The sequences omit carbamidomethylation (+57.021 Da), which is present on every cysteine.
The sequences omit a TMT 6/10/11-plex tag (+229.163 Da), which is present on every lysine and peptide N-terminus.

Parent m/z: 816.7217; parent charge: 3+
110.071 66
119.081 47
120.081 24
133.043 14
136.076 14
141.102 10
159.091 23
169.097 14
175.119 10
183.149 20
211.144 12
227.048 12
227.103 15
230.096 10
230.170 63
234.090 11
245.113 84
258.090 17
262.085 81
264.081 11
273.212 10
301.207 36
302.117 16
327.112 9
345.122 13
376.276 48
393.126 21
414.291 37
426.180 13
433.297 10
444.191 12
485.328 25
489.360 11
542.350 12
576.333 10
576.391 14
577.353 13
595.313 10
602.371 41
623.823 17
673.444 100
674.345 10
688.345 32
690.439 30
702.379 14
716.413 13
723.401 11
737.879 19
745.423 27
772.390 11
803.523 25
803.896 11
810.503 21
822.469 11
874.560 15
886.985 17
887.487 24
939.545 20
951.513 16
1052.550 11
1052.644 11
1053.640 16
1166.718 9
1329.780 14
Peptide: AFQFVETHGEVCPANWTPE - very high
Chemical formula: C108[13C]4H159N26[15N]O33S | Theoretical neutral mass: 2447.1419 Da | Bonds covered: 11 of 18 | Precursor neutral mass: 2447.143 Da | Order taken from the database: F2-Q3, C12-T17, P18-E19
Marked peaks:
110.071 66 (Imm-H)
119.081 47 (n/a)
120.081 24 (Imm-F)
133.043 14 (Imm-C(cam))
136.076 14 (n/a)
141.102 10 (n/a)
159.091 23 (Imm-W)
169.097 14 (n/a)
175.119 10 (n/a)
183.149 20 (n/a)
211.144 12 (n/a)
227.048 12 (n/a)
227.103 15 (y2-H2O)
230.096 10 (n/a)
230.170 63 (cleaved tag)
234.090 11 (n/a)
245.113 84 (y2)
258.090 17 (n/a)
262.085 81 (n/a)
264.081 11 (n/a)
273.212 10 (a1)
301.207 36 (b1)
302.117 16 (n/a)
327.112 9 (n/a)
345.122 13 (n/a)
376.276 48 (n/a)
393.126 21 (n/a)
414.291 37 (n/a)
426.180 13 (n/a)
433.297 10 (n/a)
444.191 12 (n/a)
485.328 25 (n/a)
489.360 11 (n/a)
542.350 12 (n/a)
576.333 10 (b3)
576.391 14 (n/a)
577.353 13 (n/a)
595.313 10 (b8 2+)
602.371 41 (n/a)
623.823 17 (b9 2+)
673.444 100 (n/a)
674.345 10 (n/a)
688.345 32 (b10 2+)
690.439 30 (n/a)
702.379 14 (n/a)
716.413 13 (n/a)
723.401 11 (b4)
737.879 19 (b11 2+)
745.423 27 (n/a)
772.390 11 (n/a)
803.523 25 (n/a)
803.896 11 (n/a)
810.503 21 (n/a)
822.469 11 (b5)
874.560 15 (n/a)
886.985 17 (n/a)
887.487 24 (n/a)
939.545 20 (n/a)
951.513 16 (b6)
1052.550 11 (b7)
1052.644 11 (n/a)
1053.640 16 (n/a)
1166.718 9 (n/a)
1329.780 14 (n/a)

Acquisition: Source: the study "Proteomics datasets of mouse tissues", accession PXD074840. The sample was obtained from Mus musculus. Conditions of this sample: strain: C57BL/6N; sex: male and female mixed in TMT set. Digestion of the proteins employed trypsin. MS2 spectra: HCD, acquired on Orbitrap Exploris 240.